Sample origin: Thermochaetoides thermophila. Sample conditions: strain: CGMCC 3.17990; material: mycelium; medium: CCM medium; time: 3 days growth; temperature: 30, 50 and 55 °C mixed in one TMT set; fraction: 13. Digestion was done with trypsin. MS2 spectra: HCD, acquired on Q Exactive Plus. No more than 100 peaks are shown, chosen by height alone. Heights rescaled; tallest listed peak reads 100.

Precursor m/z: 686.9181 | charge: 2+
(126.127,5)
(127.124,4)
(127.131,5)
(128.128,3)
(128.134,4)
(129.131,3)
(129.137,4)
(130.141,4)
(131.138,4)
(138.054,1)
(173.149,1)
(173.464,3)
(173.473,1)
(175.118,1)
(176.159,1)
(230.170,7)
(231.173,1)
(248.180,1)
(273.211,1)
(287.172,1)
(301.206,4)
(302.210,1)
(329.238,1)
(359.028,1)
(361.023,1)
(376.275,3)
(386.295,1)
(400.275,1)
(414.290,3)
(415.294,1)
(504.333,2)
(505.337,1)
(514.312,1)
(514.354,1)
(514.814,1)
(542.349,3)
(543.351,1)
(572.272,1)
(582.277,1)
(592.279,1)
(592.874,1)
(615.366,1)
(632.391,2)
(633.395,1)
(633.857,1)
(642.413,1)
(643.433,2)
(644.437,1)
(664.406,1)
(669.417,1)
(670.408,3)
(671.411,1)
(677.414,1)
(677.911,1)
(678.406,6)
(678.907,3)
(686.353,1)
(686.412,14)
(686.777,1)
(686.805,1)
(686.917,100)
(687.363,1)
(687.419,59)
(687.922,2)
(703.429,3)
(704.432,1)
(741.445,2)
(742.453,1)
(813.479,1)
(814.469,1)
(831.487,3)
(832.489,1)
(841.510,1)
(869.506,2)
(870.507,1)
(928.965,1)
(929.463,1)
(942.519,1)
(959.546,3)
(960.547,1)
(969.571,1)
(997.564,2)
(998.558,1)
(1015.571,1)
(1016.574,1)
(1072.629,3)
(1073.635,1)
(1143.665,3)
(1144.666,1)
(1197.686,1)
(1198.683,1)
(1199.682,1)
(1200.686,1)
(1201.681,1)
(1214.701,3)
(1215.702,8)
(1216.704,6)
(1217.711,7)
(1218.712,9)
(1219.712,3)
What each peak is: y1 +K[TMT6plex] (376.275), y2 +Q (504.333), y3 +Q (632.391), y4 +A (703.429), y5 +Q (831.487), y6 +Q (959.546), y7 +L (1072.629), b1 +[TMT6plex]-A (301.206), b2 +L (414.290), b3 +Q (542.349), b4 +Q (670.408), b5 +A (741.445), b6 +Q (869.506), b7 +Q (997.564), y3-NH3 (615.366), y6-NH3 (942.519), a1 (273.211), a2 (386.295), a3 (514.354), a4 (642.413), a6 (841.510), a7 (969.571), p-H2O²⁺ (677.911), p-NH3²⁺ (678.406), p²⁺ (686.917), tag ion (230.170), reporter ion (126.127), reporter ion (127.124), reporter ion (127.131), reporter ion (128.128), reporter ion (128.134), reporter ion (129.131), reporter ion (129.137), reporter ion (130.141), reporter ion (131.138), tag ion iso1 (231.173), b1 iso1 (302.210), b2 iso1 (415.294), y2 iso1 (505.337), b3 iso1 (543.351), y3 iso1 (633.395), b4 iso1 (671.411), p-NH3²⁺ iso1 (678.907), p²⁺ iso1 (687.419), p²⁺ iso2 (687.922), y4 iso1 (704.432), b5 iso1 (742.453), y5 iso1 (832.489), b6 iso1 (870.507), y6 iso1 (960.547), y7 iso1 (1073.635)
Match: [TMT6plex]-ALQQAQQK[TMT6plex]
Match confidence: confident, 99%
PTMs: a TMT 6/10/11-plex tag on the N-terminus and a TMT 6/10/11-plex tag on K8
Monoisotopic mass: 1371.8240 Da
Explained intensity: 76%
Protein's organism: Chaetomium thermophilum
Precursor neutral mass: 1371.822 Da
Order not fixed by the main ion series: none